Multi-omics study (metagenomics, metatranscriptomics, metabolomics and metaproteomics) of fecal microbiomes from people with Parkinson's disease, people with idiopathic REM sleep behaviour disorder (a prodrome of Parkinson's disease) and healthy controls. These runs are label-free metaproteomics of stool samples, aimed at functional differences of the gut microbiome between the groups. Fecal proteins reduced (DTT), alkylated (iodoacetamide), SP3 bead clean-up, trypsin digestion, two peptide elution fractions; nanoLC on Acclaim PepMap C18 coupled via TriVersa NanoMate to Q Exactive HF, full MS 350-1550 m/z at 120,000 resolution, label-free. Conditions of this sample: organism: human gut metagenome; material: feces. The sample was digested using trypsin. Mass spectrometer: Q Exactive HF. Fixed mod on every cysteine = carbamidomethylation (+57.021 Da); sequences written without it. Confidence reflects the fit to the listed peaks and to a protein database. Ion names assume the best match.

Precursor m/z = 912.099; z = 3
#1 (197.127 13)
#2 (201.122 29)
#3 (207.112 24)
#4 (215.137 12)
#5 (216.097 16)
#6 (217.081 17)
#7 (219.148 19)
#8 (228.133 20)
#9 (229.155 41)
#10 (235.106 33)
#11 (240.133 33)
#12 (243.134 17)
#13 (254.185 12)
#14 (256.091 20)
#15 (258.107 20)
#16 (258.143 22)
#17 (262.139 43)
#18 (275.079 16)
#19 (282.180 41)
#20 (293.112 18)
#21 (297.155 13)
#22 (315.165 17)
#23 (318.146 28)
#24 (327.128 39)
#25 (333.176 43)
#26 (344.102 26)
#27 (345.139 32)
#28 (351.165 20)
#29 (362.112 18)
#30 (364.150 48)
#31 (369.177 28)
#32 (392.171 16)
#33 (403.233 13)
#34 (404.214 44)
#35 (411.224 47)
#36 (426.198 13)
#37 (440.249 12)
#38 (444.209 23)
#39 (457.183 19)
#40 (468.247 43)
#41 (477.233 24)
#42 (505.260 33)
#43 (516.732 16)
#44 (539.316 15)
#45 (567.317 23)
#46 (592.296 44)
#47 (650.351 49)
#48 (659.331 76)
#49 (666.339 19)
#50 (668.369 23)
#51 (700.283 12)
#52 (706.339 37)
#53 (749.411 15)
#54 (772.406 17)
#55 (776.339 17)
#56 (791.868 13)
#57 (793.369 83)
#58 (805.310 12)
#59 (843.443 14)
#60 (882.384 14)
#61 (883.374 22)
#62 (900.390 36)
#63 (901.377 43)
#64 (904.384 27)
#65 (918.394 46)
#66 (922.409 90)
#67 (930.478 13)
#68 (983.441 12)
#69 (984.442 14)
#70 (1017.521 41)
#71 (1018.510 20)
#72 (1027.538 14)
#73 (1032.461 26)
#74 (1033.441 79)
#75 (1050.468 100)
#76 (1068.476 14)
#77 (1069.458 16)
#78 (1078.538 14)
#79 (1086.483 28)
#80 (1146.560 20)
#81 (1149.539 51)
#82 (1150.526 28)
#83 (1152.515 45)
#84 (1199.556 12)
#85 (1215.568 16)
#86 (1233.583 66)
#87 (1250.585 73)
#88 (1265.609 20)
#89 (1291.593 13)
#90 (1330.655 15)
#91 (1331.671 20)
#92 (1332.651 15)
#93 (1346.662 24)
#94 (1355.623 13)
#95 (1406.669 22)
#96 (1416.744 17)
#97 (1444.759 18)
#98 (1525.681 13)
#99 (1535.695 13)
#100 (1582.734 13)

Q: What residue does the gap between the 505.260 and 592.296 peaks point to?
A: Observed 87.036, residue mass 87.032, matched to serine (S).

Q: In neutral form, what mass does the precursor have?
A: 2733.275 Da, the result of (m/z minus 1.00728) times 3.

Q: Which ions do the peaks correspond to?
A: 201.122 internal SI, 215.137 internal IE-CO, 217.081 internal ES, 228.133 internal VQ, 240.133 internal SAV-H2O, 243.134 internal IE, 256.091 b3-H2O, 258.107 internal QE, 258.143 internal SAV, 262.139 y2, 275.079 internal CN, 282.180 internal IPA, 315.165 y3-H2O, 327.128 b4-H2O, 333.176 y3, 344.102 internal CNS-H2O, 345.139 b4, 362.112 internal CNS, 404.214 y4, 411.224 internal PAIE, 426.198 b5-H2O, 444.209 b5, 468.247 internal PAIEG, 505.260 y5, 516.732 y10-H2O++, 592.296 y6, 706.339 y7, 776.339 y8-NH3, 793.369 y8, 805.310 b8, 900.390 b9-H2O, 901.377 b9-NH3, 904.384 y9-H2O, 918.394 b9, 922.409 y9, 1032.461 y10-H2O, 1033.441 y10-NH3, 1050.468 y10, 1068.476 b11-H2O, 1069.458 b11-NH3, 1086.483 b11, 1149.539 y11, 1199.556 b12, 1250.585 y12, 1265.609 y25-H2O++, 1406.669 y14, 1535.695 y15

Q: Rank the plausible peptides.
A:
1. GESAVCNSIPAIEGVTVQESNSTAADK (very high)

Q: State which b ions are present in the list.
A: b4, b5, b8, b9, b11 and b12.

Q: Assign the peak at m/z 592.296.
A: m/z 592.296 = y6; the last 6 residues (STAADK), charge 1+.